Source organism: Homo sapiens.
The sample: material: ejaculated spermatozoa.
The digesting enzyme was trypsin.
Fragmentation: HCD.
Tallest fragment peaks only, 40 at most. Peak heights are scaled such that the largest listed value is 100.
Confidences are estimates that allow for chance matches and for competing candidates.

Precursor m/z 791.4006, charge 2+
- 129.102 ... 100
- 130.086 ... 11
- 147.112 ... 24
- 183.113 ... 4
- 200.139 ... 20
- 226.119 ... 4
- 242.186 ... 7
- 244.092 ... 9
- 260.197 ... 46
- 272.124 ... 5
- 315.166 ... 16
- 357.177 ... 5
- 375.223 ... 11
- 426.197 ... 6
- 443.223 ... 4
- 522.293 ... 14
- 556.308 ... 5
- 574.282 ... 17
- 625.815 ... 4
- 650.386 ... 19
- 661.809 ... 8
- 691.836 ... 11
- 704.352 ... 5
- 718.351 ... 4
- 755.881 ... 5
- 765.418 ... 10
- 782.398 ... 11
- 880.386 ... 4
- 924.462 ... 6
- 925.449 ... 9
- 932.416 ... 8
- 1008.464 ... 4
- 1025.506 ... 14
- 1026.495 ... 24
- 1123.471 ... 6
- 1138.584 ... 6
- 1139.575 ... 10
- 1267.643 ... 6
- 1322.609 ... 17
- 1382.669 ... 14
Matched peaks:
- y1 +K, 147.112
- y2 +L, 260.197
- y3 +D, 375.223
- y4 +F, 522.293
- y5 +K, 650.386
- y6 +N(deam), 765.418
- y7 +C(cam), 925.449
- y8 +T, 1026.495
- y9 +L, 1139.575
- y10 +Q, 1267.643
- y11 +D, 1382.669
- y11(2+), 691.836
- y12(2+) +K, 755.881
- b2 +AK, 200.139
- b3 +D, 315.166
- b4 +Q, 443.223
- b5 +L, 556.308
- b8 +TC(cam)N(deam), 932.416
- b11 +KFD, 1322.609
- b11(2+), 661.809
- b12(2+) +L, 718.351
- y1-18, 129.102
- y1-17, 130.086
- y2-18, 242.186
- y10-17(2+), 625.815
- b2-17, 183.113
- b4-17, 426.197
- prec-18(2+), 782.398
- internal DQ, 244.092
- internal DQL, 357.177
Putative IDs: {"AKDQLTC(cam)N(deam)KFDLK": "99%"}
PTMs: carbamidomethylation on C7 and deamidation on N8 | Molecular formula: C68H112N18O23S | Error: -0.1 ppm | Intensity explained: 86% | Bonds covered: 12 of 12 | Taxon: Homo sapiens | Precursor neutral mass: 1580.787 Da | Stretches of unproven order: none